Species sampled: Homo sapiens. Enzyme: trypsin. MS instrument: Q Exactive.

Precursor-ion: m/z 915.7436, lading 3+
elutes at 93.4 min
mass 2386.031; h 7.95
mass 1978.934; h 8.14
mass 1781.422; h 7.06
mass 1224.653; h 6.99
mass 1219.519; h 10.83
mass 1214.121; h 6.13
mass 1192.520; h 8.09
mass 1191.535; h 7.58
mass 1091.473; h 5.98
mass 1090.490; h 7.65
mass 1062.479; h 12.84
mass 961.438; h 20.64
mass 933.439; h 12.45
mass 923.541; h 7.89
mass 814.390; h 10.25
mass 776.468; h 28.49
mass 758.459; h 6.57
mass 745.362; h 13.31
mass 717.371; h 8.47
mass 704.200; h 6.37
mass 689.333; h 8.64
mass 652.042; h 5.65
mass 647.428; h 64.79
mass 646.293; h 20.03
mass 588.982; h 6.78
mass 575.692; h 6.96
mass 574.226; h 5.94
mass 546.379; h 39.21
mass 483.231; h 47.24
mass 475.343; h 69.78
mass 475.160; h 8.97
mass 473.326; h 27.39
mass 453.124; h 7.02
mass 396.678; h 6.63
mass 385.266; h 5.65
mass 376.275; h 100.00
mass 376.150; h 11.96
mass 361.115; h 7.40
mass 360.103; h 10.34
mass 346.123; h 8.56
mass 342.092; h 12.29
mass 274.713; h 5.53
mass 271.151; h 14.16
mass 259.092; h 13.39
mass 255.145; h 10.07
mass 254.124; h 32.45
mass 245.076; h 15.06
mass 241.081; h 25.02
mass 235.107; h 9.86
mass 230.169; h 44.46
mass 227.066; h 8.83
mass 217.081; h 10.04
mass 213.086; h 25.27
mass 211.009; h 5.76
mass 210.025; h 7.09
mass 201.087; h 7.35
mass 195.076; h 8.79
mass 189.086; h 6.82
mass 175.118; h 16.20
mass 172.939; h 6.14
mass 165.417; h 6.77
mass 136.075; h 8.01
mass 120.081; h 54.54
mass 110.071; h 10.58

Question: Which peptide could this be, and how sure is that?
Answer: NRPDYVSEEEEDDEDFETAVK[TMT6plex] (almost certain, 99%)

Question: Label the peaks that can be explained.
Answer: 376.275 is y1, 475.343 is y2, 546.379 is y3, 647.428 is y4, 776.468 is y5, 923.541 is y6, 271.151 is b2, 483.231 is b4, 646.293 is b5, 745.362 is b6, 961.438 is b8, 1090.490 is b9, 1219.519 is b10, 758.459 is y5-18, 254.124 is b2-17, 814.390 is b7-18, 717.371 is a6, 933.439 is a8, 1062.479 is a9, 189.086 is int SE-28, 213.086 is int PD, 217.081 is int SE, 227.066 is int ED-18, 241.081 is int EE-18, 245.076 is int ED, 259.092 is int EE, 342.092 is int EDD-18, 346.123 is int SEE, 360.103 is int EDD, 376.150 is int PDY, 120.081 is Imm-F, 136.075 is Imm-Y, 230.169 is tag ion